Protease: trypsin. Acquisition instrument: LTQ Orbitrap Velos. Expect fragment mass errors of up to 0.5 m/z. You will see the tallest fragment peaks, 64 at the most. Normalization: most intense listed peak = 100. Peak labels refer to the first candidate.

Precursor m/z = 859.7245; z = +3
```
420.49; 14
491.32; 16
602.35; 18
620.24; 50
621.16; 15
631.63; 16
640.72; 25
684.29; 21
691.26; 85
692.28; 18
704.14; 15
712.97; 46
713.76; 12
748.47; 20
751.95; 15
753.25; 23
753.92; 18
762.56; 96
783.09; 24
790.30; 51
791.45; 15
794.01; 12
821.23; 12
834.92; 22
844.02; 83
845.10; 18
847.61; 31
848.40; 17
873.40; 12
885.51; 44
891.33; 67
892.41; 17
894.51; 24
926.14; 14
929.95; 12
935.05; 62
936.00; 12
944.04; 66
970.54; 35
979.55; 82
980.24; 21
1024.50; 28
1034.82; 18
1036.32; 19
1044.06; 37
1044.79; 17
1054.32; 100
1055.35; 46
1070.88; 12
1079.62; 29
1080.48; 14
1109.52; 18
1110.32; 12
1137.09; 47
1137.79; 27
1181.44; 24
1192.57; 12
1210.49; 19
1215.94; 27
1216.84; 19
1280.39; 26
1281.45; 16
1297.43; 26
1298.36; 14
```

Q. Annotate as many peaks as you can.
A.
- y6, 620.24
- y7 +A, 691.26
- y8 +V, 790.30
- y9 +T, 891.33
- y10 +Y, 1054.32
- y12 +GV, 1210.49
- y13 +S, 1297.43
- b11, 1280.39
- b12^2+ +S, 684.29
- b13^2+ +G, 712.97
- b14^2+ +V, 762.56
- b15^2+ +Y, 844.02
- b16^2+ +T, 894.51
- b17^2+ +V, 944.04
- b18^2+ +A, 979.55
- b19^2+ +E, 1044.06
- b20^2+ +A, 1079.62
- b21^2+ +D, 1137.09
- b23^2+ +GT, 1215.94
- b14-18^2+, 753.25
- b15-18^2+, 834.92
- b16-18^2+, 885.51
- b17-18^2+, 935.05
- b18-18^2+, 970.54
- b19-18^2+, 1034.82
- b10 or y22^2+, 1181.44
- y6 13C, 621.16
- y7 13C, 692.28
- y8 13C, 791.45
- y9 13C, 892.41
- y10 13C, 1055.35
- b11 13C, 1281.45
- y13 13C, 1298.36

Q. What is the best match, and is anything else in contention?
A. SQEETRDGDYVSGVYTVAEADGTK, 0.99

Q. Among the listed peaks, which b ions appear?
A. b11, b12, b13, b14, b15, b16, b17, b18, b19, b20, b21 and b23.

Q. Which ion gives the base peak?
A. m/z 1054.32 represents y10, namely the last 10 residues (YTVAEADGTK), charge 1+.

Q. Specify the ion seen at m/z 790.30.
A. m/z 790.30 is labelled y8, which refers to the last 8 residues (VAEADGTK), charge 1+.

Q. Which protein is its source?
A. Cuticular protein (BEMITA_LOCUS4203, A0A9P0G1F7), residues 65 to 88.